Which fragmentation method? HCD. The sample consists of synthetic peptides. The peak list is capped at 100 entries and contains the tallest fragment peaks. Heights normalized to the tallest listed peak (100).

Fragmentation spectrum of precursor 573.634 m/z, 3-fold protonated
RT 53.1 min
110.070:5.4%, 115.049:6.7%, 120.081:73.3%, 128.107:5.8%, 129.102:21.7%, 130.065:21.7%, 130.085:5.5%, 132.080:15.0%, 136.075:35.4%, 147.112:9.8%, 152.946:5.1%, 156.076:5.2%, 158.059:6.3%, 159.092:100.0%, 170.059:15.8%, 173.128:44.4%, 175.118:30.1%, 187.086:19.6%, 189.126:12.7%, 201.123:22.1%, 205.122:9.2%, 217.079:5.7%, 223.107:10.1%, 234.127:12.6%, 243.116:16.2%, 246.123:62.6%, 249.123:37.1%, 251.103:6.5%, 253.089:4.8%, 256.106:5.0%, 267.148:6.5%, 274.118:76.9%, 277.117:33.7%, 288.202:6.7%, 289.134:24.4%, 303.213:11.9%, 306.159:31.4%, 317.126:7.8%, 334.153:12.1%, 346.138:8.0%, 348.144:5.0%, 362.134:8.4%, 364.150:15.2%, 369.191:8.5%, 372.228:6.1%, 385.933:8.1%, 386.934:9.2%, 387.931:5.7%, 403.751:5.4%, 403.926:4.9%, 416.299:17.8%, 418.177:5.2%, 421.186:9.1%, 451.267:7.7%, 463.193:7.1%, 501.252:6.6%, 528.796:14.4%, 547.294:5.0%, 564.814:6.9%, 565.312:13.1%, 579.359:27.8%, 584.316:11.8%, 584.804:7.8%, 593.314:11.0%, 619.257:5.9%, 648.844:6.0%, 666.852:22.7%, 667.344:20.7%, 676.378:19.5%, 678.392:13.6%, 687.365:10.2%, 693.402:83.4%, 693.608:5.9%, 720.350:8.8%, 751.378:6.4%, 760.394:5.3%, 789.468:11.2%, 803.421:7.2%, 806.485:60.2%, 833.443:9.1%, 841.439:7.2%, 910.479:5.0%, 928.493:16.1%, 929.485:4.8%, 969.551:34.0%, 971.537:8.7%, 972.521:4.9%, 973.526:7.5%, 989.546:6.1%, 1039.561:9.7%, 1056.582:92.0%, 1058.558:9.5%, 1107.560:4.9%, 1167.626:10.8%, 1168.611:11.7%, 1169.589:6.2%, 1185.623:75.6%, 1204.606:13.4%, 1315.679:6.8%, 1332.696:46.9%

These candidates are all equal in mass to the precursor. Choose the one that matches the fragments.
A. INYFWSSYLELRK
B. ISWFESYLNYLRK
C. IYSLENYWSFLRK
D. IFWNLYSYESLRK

B. The b and y ion matches total 4 for A, 15 for B, 5 for C and 4 for D.

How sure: high
Peaks accounted for:
159.092 → W immonium
1056.582 → y8
693.402 → y5
274.118 → internal-SW
1185.623 → y9
120.081 → F immonium
246.123 → internal-SW-CO
806.485 → y6
1332.696 → y10
173.128 → a2
249.123 → internal-FE-CO
136.075 → Y immonium
969.551 → y7
277.117 → internal-FE
306.159 → internal-WF-CO
579.359 → y4
666.852 → y10^2
201.123 → b2
129.102 → y1-H2O
676.378 → y5-NH3
416.299 → y3
364.150 → internal-FES
528.796 → y8^2
334.153 → internal-WF
303.213 → y2
584.316 → y9-H2O^2
1168.611 → y9-NH3
789.468 → y6-NH3
593.314 → y9^2
1167.626 → y9-H2O
223.107 → internal-SY-CO
147.112 → y1
1039.561 → y8-NH3
421.186 → internal-SWF
369.191 → b3-H2O
346.138 → internal-FES-H2O
584.804 → y9-NH3^2
463.193 → internal-WFE
1315.679 → y10-NH3
251.103 → internal-SY
751.378 → y11-NH3^2
217.079 → internal-ES
130.085 → y1-NH3
403.751 → y6^2
256.106 → internal-SW-H2O
547.294 → internal-NYLR